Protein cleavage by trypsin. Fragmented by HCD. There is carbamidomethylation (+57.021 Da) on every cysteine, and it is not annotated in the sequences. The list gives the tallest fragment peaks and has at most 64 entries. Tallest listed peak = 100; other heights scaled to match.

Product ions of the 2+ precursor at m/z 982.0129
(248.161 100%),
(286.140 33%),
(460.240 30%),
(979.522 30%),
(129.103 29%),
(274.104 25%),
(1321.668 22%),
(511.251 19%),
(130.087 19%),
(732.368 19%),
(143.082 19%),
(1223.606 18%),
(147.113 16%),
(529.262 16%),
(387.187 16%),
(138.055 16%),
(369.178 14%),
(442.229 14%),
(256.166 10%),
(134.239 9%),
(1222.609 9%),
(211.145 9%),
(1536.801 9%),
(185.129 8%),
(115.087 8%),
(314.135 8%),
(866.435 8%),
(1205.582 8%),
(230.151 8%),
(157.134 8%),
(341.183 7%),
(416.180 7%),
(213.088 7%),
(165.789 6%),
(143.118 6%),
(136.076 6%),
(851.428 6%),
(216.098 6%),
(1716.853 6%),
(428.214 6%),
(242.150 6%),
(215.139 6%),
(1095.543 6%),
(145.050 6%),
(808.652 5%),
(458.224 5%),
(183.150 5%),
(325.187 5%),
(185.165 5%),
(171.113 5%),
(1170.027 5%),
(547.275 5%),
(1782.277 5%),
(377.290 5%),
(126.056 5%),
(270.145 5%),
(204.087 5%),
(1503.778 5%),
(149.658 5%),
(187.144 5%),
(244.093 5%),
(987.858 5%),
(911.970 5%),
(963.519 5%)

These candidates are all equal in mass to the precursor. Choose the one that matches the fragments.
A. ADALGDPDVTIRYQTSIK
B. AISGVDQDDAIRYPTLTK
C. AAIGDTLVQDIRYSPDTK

C = AAIGDTLVQDIRYSPDTK. Matched b and y fragment ions: 2 for A, 3 for B and 13 for C.

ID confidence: 99%
Interpreted peaks: 248.161 is y2+, 286.140 is int. IGD, 460.240 is y4+, 979.522 is y8+, 129.103 is y1-H2O+, 274.104 is int. GDT, 1321.668 is y11+, 511.251 is b6-H2O+, 130.087 is y1-NH3+, 143.082 is b2+, 147.113 is y1+, 529.262 is b6+, 387.187 is int. IGDT, 442.229 is y4-H2O+, 256.166 is b3+, 1222.609 is y10+, 185.129 is int. AI, 115.087 is a2+, 314.135 is int. PDT, 866.435 is y7+, 1205.582 is y10-NH3+, 230.151 is y2-H2O+, 157.134 is int. AI-CO, 213.088 is int. PD, 143.118 is int. IG-CO, 136.076 is immonium Y, 216.098 is int. QD-CO, 428.214 is b5+, 242.150 is int. AIG, 215.139 is int. TL, 171.113 is int. IG, 547.275 is y5+, 1503.778 is b14+, 187.144 is int. TL-CO, 244.093 is int. QD